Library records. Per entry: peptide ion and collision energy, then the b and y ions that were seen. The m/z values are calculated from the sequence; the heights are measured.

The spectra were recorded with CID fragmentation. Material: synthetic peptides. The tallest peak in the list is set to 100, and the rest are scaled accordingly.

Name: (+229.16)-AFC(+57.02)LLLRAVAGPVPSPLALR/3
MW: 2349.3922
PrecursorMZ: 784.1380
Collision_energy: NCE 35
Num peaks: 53
285.192 1 y5++
288.203 9 y2
301.207 36 b1
328.708 4 y6++
359.240 6 y3
377.235 13 y7++
426.769 6 y8++
448.276 12 b2
472.324 4 y4
475.295 10 y9++
503.806 4 y10++
539.324 25 y11++
552.333 40 b7++
569.377 19 y5
587.852 21 b8++
588.859 9 y12++
608.306 15 b3
624.377 22 y13++
637.386 46 b9++
656.409 22 y6
672.905 45 b10++
701.416 75 b11++
702.428 31 y14++
721.390 39 b4
749.942 88 b12++
753.462 100 y7
758.970 36 y15++
799.476 85 b13++
815.512 15 y16++
834.474 40 b5
848.003 7 b14++
852.530 7 y8
872.054 13 y17++
891.518 34 b15++
940.045 9 b16++
947.559 19 b6
949.583 33 y9
952.069 16 y18++
996.587 21 b17++
1006.604 57 y10
1025.603 75 y19++
1032.105 24 b18++
1077.641 48 y11
1088.648 54 b19++
1103.660 6 b7
1174.697 4 b8
1176.710 18 y12
1247.747 18 y13
1273.765 9 b9
1344.802 13 b10
1401.824 7 b11
1403.848 1 y14
1597.945 10 b13

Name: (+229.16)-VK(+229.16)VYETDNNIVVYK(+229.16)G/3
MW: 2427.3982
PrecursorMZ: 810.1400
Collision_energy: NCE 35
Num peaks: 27
329.239 2 b1
343.752 3 b2++
393.286 1 b3++
433.297 4 y2
474.818 2 b4++
539.339 6 b5++
589.863 3 b6++
596.361 17 y3
625.851 2 y9++
647.376 21 b7++
676.375 1 y10++
686.497 5 b2
695.429 22 y4
704.398 9 b8++
761.419 100 b9++
785.565 20 b3
794.497 32 y5
817.961 23 b10++
867.496 24 b11++
907.581 5 y6
917.030 17 b12++
948.628 2 b4
998.561 4 b13++
1021.624 2 y7
1050.591 3 y14++
1077.671 2 b5
1135.667 10 y8

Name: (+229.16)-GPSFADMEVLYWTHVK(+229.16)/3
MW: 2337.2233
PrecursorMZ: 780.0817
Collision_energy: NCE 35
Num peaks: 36
287.192 3 b1
306.705 16 y3++
357.229 12 y4++
376.276 100 y1
450.269 20 y5++
471.276 6 b3
475.344 64 y2
531.800 29 y6++
588.342 13 y7++
612.403 86 y3
618.345 17 b4
637.877 25 y8++
689.382 17 b5
702.398 10 y9++
713.451 80 y4
767.918 26 y10++
804.409 62 b6
825.432 3 y11++
860.950 2 y12++
899.530 61 y5
932.451 36 b14++
934.484 2 y13++
935.449 11 b7
978.000 3 y14++
981.985 70 b15++
1026.527 6 y15++
1062.593 40 y6
1064.492 53 b8
1163.560 37 b9
1175.677 7 y7
1274.746 1 y8
1276.645 33 b10
1403.788 7 y9
1439.708 23 b11
1625.787 5 b12
1726.835 6 b13

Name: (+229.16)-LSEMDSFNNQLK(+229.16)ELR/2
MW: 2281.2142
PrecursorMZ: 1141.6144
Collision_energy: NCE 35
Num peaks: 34
343.254 4 b1
417.246 3 y3
430.286 7 b2
559.329 14 b3
690.369 10 b4
695.904 3 y9++
739.420 37 y10++
774.503 10 y4
796.933 4 y11++
805.396 100 b5
862.454 10 y12++
887.588 9 y5
892.428 8 b6
926.975 3 y13++
933.495 5 b12++
970.491 10 y14++
998.017 10 b13++
1015.646 9 y6
1039.497 5 b7
1054.559 24 b14++
1129.689 5 y7
1153.540 5 b8
1243.732 11 y8
1267.583 10 b9
1390.800 9 y9
1395.641 7 b10
1477.832 89 y10
1508.725 4 b11
1592.859 11 y11
1723.900 9 y12
1852.943 3 y13
1865.983 2 b12
1939.974 8 y14
1995.026 6 b13

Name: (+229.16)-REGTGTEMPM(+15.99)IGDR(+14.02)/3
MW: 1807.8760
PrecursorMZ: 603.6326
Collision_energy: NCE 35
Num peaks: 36
189.135 21 y1
193.639 1 b1++
258.161 4 b2++
286.671 3 b3++
304.162 2 y2
337.195 2 b4++
359.681 25 y6++
361.183 7 y3
365.706 4 b5++
386.271 2 b1
416.230 11 b6++
425.202 7 y7++
474.267 12 y4
480.751 79 b7++
489.723 3 y8++
515.314 4 b2
540.247 3 y9++
546.271 61 b8++
568.757 6 y10++
572.335 22 b3
594.798 20 b9++
619.281 2 y11++
621.302 6 y5
647.792 2 y12++
668.315 17 b10++
718.355 44 y6
724.857 6 b11++
730.405 4 b5
753.368 7 b12++
810.882 100 b13++
831.452 4 b6
849.396 15 y7
960.495 10 b7
978.438 3 y8
1091.535 13 b8
1294.577 1 y12

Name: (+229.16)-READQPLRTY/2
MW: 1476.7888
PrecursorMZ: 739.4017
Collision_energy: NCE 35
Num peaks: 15
386.271 3 b1
439.230 1 y3
515.314 2 b2
520.290 5 b7++
586.351 2 b3
598.341 8 b8++
648.865 36 b9++
649.367 14 y5
701.378 100 b4
777.425 68 y6
829.437 4 b5
892.452 1 y7
963.489 3 y8
1039.573 4 b7
1092.532 3 y9